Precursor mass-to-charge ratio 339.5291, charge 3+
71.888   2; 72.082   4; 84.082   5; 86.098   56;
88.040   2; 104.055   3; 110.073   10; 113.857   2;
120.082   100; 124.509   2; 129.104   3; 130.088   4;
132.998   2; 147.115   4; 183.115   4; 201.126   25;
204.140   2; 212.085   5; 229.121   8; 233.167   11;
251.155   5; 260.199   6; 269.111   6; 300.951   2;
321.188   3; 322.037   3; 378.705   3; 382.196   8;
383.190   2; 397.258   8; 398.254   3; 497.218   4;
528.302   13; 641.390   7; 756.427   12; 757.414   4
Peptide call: FLDLMHLK
Probability correct: 99%
Competing matches: -
PTMs: none; Molecular formula: C48H77N11O11S; Precursor error: +12.8 ppm; Intensity explained: 87%; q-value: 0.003; Protein: X-ray repair cross-complementing protein 6 (XRCC6, P12956); Residues: 199-206; Measured neutral mass: 1015.565 Da; Specificity: one end was not made by the enzyme; Order not fixed by the main ion series: F1-L2
Annotation:
ion	m/z
y1	147.12
y2	260.20
y3	397.26
y4	528.30
y5	641.39
y5++	321.19
y6	756.43
y6++	378.71
y1-H2O	129.10
y1-NH3	130.09
a2	233.17
internal-LD-CO	201.13
internal-LD	229.12
internal-MH	269.11
internal-LMH	382.20
internal-DLMH	497.22
imm K-NH3	84.08
imm L/I	86.10
imm D	88.04
imm M	104.06
imm H	110.07
imm F	120.08

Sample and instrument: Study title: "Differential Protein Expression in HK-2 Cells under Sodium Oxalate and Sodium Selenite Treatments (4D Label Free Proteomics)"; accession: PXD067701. organism=Homo sapiens. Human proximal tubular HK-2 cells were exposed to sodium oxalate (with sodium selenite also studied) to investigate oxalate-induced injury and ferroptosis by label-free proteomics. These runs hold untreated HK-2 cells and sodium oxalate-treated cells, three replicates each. Urea lysis, FASP trypsin digestion; nanoLC (EASY nLC 1200, 30 cm C18, 150 min gradient) on Q Exactive HF-X, data-dependent acquisition, HCD top 60. Sample details: strain: HK-2; material: cells. Proteolysis was carried out with trypsin. Fragmented by HCD.